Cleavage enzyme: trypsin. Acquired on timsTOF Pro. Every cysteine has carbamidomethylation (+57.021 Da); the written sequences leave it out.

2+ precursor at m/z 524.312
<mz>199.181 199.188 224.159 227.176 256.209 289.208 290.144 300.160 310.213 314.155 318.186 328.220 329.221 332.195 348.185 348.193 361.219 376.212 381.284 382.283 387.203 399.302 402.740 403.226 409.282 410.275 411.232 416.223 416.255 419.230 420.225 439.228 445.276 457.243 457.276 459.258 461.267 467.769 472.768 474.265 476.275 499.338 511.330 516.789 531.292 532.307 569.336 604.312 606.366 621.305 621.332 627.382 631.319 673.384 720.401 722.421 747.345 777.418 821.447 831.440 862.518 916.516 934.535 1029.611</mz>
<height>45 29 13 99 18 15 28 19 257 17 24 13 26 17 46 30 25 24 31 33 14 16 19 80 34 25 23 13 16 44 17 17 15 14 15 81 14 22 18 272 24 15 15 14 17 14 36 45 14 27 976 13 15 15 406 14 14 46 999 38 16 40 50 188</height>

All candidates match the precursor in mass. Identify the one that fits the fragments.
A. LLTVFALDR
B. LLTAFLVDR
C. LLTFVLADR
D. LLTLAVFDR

A fits best.

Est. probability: 0.99
Annotation: y2 (290.144), y3 (403.226), y4 (474.265), y5 (621.332), y6 (720.401), y7 (821.447), y7++ (411.232), y8 (934.535), y8++ (467.769), b2 (227.176), b3 (328.220), y4-NH3 (457.243), y5-NH3 (604.312), y8-H2O (916.516), y8-NH3++ (459.258), b3-H2O (310.213), b4-H2O (409.282), b6-H2O (627.382), a2 (199.181), int(FAL) (332.195), int(TVF) (348.193), int(TVFA) (419.230)